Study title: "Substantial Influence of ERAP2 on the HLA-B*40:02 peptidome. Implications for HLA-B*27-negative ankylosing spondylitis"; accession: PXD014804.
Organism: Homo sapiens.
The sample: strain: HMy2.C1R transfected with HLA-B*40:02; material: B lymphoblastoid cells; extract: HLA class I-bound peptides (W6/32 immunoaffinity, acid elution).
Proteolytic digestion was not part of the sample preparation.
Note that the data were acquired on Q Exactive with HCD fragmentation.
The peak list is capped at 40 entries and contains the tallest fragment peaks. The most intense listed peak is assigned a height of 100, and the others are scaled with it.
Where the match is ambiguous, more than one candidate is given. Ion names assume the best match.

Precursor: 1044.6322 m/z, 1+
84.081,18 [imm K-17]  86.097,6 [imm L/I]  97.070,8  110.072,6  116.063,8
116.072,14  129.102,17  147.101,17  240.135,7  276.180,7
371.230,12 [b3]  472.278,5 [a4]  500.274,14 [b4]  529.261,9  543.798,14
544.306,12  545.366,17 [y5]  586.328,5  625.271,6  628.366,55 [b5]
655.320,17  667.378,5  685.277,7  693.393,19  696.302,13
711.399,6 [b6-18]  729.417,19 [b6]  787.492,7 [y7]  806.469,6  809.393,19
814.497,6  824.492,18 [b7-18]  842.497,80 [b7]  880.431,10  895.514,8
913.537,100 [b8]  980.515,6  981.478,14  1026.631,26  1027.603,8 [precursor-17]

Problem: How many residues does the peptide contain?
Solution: The peptide has 9 residues.

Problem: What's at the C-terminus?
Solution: L/I, that is, leucine or isoleucine.

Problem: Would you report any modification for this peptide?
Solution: None to report.

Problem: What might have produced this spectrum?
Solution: KELEKTLAL, almost certain

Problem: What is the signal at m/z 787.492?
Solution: The ion at m/z 787.492 is y7, corresponding to the last 7 residues (LEKTLAL), charge 1+.

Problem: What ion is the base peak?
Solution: The ion observed at m/z 913.537 is b8. It represents the first 8 residues (KELEKTLA), charge 1+.

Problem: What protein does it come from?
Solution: LYR motif-containing protein 2 (LYRM2, Q9NU23), residues 77 to 85.

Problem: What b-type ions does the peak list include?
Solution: b3, b4, b5, b6, b7 and b8.